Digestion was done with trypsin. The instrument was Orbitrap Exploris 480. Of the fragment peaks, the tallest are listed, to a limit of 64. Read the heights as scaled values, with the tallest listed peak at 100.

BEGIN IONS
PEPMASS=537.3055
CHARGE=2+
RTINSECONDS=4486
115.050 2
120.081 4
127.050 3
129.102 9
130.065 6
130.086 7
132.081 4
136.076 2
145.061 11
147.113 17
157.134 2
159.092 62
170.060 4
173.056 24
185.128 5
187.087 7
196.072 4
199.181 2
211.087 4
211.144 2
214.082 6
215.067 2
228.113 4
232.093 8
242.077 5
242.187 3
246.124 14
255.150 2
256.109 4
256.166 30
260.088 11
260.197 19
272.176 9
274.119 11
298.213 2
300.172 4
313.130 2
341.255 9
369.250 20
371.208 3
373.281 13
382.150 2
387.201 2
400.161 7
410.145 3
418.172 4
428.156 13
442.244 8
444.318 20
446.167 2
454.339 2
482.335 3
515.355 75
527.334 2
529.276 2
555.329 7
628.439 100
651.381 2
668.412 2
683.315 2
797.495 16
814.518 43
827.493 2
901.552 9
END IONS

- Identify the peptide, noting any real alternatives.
  DGSWIAALLK
Confidence: 99%
Close rivals: n/a

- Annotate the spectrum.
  {"y1-H2O": 129.102, "y1-NH3": 130.086, "a2": 145.061, "y1": 147.113, "int(IA-CO)": 157.134, "imm. W": 159.092, "b2": 173.056, "int(IA)": 185.128, "a3": 232.093, "b3-H2O": 242.077, "y2-H2O": 242.187, "int(SW-CO)": 246.124, "int(SW-H2O)": 256.109, "int(IAA)": 256.166, "b3": 260.088, "y2": 260.197, "int(WI-CO)": 272.176, "int(SW)": 274.119, "int(ALL)": 298.213, "int(WI)": 300.172, "int(IAAL)": 369.250, "int(WIA)": 371.208, "y3": 373.281, "int(SWI)": 387.201, "a4": 418.172, "b4-H2O": 428.156, "int(WIAA)": 442.244, "y4": 444.318, "b4": 446.167, "y5": 515.355, "y6": 628.439, "b7-H2O": 683.315, "y7-NH3": 797.495, "y7": 814.518, "y8": 901.552}

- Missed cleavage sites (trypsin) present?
  None.

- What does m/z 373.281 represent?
  m/z 373.281 is labelled y3, which refers to the last 3 residues (LLK), charge 1+.

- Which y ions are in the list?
  y1, y2, y3, y4, y5, y6, y7 and y8.